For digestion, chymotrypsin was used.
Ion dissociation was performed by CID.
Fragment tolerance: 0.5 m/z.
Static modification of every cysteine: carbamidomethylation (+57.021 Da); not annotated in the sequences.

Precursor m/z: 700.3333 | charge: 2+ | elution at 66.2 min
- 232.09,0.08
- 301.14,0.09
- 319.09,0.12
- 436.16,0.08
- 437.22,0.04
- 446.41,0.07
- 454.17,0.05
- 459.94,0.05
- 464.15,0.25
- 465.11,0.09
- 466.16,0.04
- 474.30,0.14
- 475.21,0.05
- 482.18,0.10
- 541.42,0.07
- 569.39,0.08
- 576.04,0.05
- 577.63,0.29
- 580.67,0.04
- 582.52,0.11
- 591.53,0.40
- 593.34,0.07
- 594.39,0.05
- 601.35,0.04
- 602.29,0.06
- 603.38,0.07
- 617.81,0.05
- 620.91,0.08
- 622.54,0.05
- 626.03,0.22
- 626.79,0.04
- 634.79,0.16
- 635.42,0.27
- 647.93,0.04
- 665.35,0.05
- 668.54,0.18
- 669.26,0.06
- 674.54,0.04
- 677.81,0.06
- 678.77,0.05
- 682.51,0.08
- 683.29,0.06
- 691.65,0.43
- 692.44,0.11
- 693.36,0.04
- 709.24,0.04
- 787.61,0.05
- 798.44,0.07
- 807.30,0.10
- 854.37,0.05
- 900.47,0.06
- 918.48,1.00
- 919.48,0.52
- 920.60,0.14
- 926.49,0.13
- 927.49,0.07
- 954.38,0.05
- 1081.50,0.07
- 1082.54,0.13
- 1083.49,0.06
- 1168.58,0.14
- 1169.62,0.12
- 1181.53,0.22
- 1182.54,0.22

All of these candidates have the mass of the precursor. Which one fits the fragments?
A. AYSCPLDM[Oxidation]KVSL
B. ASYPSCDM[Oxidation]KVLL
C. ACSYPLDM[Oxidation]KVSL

Choice C, ACSYPLDM[Oxidation]KVSL.

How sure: near certain
Annotation:
232.09  b2
301.14  b3-H2O or y3-NH3
319.09  b3
446.41  y4
454.17  a4
459.94  y8²⁺
464.15  b4-H2O
465.11  b4-H2O iso1
482.18  b4
541.42  y9²⁺
591.53  b10²⁺
593.34  y5
634.79  b11²⁺
691.65  parent-H2O²⁺
807.30  b7
900.47  y8-H2O
918.48  y8
919.48  y8 iso1
954.38  b8
1081.50  y9
1082.54  b9
1083.49  b9 iso1
1168.58  y10
1169.62  y10 iso1
1181.53  b10